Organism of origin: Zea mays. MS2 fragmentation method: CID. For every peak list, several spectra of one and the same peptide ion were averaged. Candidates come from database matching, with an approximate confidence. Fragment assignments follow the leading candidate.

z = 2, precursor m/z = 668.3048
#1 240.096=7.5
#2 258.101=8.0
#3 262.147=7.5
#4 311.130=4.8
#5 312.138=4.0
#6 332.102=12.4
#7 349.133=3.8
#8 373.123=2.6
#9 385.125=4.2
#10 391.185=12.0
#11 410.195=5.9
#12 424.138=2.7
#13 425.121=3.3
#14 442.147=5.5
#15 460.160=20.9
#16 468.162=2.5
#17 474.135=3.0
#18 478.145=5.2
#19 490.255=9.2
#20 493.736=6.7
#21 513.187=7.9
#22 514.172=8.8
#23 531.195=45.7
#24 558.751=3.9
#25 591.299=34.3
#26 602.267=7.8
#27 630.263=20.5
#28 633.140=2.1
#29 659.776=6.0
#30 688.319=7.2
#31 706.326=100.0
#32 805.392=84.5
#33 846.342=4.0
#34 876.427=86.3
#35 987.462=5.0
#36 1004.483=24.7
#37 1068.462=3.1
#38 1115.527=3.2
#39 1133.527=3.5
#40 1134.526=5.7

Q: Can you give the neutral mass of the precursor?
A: That works out to 1334.595 Da: (m/z − 1.00728) × 2.

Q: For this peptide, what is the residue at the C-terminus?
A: R = arginine.

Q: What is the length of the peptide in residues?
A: Residue count: 12.

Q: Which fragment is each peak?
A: y2 +SR at 262.147; y3 +E at 391.185; y4 +V at 490.255; y5 +T at 591.299; y6 +D at 706.326; y7 +V at 805.392; y8 +A at 876.427; y9 +Q at 1004.483; y10 +E at 1133.527; b3 +SDE at 332.102; b4 +Q at 460.160; b5 +A at 531.195; b6 +V at 630.263; b8 +DT at 846.342; y6-H2O at 688.319; y9-NH3 at 987.462; y9-H2O(2+) at 493.736; y10-H2O at 1115.527; y10-NH3(2+) at 558.751; b4-H2O at 442.147; b5-H2O at 513.187; b5-NH3 at 514.172; a6 at 602.267; prec-NH3(2+) at 659.776; internal EQ-H2O at 240.096; internal EQ at 258.101

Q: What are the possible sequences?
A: SDEQAVDTVESR, 99%

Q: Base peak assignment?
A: m/z 706.326 is due to y6, that is, the last 6 residues (DTVESR), charge 1+.

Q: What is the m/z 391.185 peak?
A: m/z 391.185 is y3: the last 3 residues (ESR), charge 1+.

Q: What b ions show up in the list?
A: b3, b4, b5, b6 and b8.

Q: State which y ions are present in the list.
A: y2, y3, y4, y5, y6, y7, y8, y9 and y10.